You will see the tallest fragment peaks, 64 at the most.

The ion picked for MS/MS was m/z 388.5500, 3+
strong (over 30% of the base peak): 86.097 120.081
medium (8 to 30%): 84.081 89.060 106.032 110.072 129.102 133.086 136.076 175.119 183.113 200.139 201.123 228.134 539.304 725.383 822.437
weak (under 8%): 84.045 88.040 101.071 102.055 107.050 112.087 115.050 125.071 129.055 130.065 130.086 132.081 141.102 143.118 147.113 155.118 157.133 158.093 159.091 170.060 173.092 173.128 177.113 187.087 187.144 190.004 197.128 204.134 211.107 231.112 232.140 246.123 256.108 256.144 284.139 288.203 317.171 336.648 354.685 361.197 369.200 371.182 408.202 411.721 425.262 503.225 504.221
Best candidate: LNIPWNHIR selected as M+1
Posterior probability: 0.70
Other contenders: LN(deam)IPWNHIR (0.20)
Protein: L-aminoadipate-semialdehyde dehydrogenase-phosphopantetheinyl transferase (AASDHPPT, Q9NRN7) | Residues: 75-83
Fragment annotation (best match): 86.10 Imm-L/I, 110.07 Imm-H, 112.09 Imm-R-17, 158.09 y1-17, 159.09 Imm-W, 175.12 y1, 200.14 a2, 211.11 b2-17, 228.13 b2, 256.14 int. PW-28, 284.14 int. PW, 288.20 y2, 354.69 y5-17(2+), 411.72 y6(2+), 425.26 y3, 539.30 y4, 725.38 y5, 822.44 y6

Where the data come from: Species of origin: Homo sapiens. Digestion was done with trypsin. For these spectra the fragmentation method was HCD.